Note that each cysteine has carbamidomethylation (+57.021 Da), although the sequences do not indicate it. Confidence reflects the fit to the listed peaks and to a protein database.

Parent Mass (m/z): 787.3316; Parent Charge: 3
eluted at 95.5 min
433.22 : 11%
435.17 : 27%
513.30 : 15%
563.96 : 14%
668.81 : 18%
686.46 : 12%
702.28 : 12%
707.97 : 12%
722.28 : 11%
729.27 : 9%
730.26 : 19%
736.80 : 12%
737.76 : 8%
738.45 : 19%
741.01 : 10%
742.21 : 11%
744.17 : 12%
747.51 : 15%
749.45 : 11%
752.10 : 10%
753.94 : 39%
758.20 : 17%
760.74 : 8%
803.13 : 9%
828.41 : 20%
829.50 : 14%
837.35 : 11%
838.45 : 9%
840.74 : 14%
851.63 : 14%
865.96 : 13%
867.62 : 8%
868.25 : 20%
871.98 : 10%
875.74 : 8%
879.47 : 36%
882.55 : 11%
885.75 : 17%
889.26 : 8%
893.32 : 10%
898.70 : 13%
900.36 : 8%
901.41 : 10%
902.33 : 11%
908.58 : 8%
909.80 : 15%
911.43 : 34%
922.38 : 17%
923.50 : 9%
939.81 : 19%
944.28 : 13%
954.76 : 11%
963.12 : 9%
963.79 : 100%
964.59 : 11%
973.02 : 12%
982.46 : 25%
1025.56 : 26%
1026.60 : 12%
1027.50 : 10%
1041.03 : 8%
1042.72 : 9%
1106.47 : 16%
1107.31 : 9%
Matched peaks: y4 = 435.17, y9 = 868.25, y20 2+ = 909.80, b8 = 828.41, b21 2+ = 963.79
Candidates, best first:
1. DAPEESKAPAGPPGMGGMGGMPGMM, 0.90
Modified residues: none; Elemental formula: C96H154N26O33S5; Intensity explained: 19%; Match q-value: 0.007; Protein match: Heat shock protein 60, mitochondrial (hsp60, Q09864); Position in protein: 558-582; Organism: Schizosaccharomyces pombe; Measured neutral mass: 2358.973 Da

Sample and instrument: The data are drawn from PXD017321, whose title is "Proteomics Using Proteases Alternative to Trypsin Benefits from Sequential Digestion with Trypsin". The sample is from Schizosaccharomyces pombe OY26. Sample conditions: strain: oy26; material: whole cell lysate; extract: in-gel digest with AspN. For digestion, Asp-N was used. The peptide ions were fragmented by CID; the mass spectrometer was LTQ Orbitrap Elite. The fragment scans are low resolution (about ±0.5 m/z).